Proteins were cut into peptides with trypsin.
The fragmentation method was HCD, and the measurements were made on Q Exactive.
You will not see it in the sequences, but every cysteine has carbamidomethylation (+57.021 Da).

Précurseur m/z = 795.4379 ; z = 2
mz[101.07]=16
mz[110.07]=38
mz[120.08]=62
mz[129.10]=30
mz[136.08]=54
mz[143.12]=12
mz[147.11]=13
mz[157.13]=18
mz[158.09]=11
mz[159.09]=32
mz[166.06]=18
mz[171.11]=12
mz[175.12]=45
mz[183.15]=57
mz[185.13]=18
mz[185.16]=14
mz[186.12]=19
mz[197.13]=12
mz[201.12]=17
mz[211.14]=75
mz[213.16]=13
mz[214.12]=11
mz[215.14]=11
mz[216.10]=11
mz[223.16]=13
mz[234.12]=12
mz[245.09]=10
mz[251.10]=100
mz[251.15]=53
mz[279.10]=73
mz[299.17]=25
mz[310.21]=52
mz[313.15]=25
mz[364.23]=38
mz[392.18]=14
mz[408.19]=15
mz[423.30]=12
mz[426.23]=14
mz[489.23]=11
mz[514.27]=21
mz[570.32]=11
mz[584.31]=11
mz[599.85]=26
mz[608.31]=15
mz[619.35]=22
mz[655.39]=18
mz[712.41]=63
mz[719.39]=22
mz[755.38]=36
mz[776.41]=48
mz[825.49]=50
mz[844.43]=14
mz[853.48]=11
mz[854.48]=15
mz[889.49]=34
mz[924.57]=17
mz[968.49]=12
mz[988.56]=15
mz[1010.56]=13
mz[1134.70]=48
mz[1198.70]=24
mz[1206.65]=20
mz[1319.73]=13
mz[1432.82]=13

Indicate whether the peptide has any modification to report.
Yes (oxidation on M12).

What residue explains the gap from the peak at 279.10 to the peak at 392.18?
The separation is 113.08, consistent with leucine or isoleucine (L/I) at residue mass 113.08.

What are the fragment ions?
ion	m/z
y1-H2O	129.10
Imm-Y	136.08
y1	147.11
a2	251.10
b2	279.10
int PLV	310.21
b3	392.18
int LPLV	423.30
b4	489.23
y11^2	599.85
y6-CH4SO	655.39
y7-CH4SO	712.41
y6	719.39
y7	776.41
y8-CH4SO	825.49
b8-H2O	853.48
y8	889.49
y9-CH4SO	924.57
y9	988.56
y11-CH4SO	1134.70
y11	1198.70

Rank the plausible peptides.
DYLPLVLGPTAM[Oxidation]RK (99%)

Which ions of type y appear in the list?
y1, y6, y7, y8, y9 and y11.

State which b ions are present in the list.
b2, b3 and b4.

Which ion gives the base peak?
m/z 251.10: a2, the first 2 residues (DY), charge 1+, minus CO.